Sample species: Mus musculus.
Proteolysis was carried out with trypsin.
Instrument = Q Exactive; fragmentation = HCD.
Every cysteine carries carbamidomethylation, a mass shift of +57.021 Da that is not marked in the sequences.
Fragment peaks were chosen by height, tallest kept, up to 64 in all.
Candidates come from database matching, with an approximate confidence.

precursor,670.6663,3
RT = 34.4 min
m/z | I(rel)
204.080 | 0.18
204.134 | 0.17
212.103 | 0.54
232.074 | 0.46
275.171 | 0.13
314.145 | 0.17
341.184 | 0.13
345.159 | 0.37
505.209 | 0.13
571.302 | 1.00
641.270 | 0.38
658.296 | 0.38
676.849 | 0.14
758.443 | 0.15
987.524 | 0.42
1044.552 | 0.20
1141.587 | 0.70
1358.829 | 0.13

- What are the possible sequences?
  1. CAIQNAPNPGGGDLQK[GG]AGK, high

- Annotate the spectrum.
  - 204.080: a2
- 204.134: y2
- 212.103: internal-PN
- 232.074: b2
- 275.171: y3
- 314.145: internal-QNA
- 345.159: b3
- 571.302: y11^2
- 641.270: b6-17
- 658.296: b6
- 676.849: y13^2
- 758.443: y6
- 987.524: y9
- 1044.552: y10
- 1141.587: y11

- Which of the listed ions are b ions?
  b2, b3 and b6.

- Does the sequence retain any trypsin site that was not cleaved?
  Missed cleavages: none.

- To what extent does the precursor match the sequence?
  By calculation the m/z is 670.6656, which means an error of +1.1 ppm.

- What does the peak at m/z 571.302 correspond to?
  For m/z 571.302, the assignment is y11^2: the last 11 residues (PGGGDLQKAGK), charge 2+.